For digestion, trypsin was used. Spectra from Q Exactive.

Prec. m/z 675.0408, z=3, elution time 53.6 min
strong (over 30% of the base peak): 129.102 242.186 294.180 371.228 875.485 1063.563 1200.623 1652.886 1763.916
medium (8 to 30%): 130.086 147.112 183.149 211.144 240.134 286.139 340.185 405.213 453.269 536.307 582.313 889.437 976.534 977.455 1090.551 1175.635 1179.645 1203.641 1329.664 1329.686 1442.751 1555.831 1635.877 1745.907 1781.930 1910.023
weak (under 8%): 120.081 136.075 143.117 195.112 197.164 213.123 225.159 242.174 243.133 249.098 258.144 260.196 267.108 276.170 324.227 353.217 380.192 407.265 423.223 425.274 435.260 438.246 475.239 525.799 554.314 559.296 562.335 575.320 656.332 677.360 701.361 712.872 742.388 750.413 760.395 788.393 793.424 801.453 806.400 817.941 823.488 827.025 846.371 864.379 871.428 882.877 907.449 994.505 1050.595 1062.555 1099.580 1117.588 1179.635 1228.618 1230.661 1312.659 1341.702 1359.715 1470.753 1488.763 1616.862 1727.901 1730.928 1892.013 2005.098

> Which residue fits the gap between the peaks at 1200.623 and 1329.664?
A gap of 129.041 fits glutamate (E), residue mass 129.043.

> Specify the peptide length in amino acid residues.
It has 17 residues.

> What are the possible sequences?
LKEPIIEHSTPIELEFK - very high

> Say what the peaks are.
{"imm(F)": 120.081, "y1-H2O+": 129.102, "y1-NH3+": 130.086, "y1+": 147.112, "int. PI-CO": 183.149, "int. PI": 211.144, "b2-NH3+": 225.159, "int. KE-H2O": 240.134, "b2+": 242.186, "int. IE": 243.133, "int. EH-H2O": 249.098, "int. KE": 258.144, "int. EH": 267.108, "y2-H2O+": 276.170, "int. STP": 286.139, "y2+": 294.180, "int. PII": 324.227, "int. EPI": 340.185, "b3-H2O+": 353.217, "b3+": 371.228, "int. IEH": 380.192, "y3-H2O+": 405.213, "y3+": 423.223, "y7++": 438.246, "int. EPII": 453.269, "y4+": 536.307, "int. PIELE": 582.313, "y11-H2O++": 656.332, "int. PIIEHS": 677.360, "y12-H2O++": 712.872, "y14-H2O++": 817.941, "b7+": 823.488, "y7+": 875.485, "y8+": 976.534, "y9+": 1063.563, "y10+": 1200.623, "y11+": 1329.664, "y12+": 1442.751, "y13+": 1555.831, "y14+": 1652.886, "y15-H2O+": 1763.916, "y15+": 1781.930, "y16-H2O+": 1892.013, "y16+": 1910.023}

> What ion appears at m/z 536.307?
The peak at m/z 536.307 is the ion y4+, which here means the last 4 residues (LEFK), charge 1+.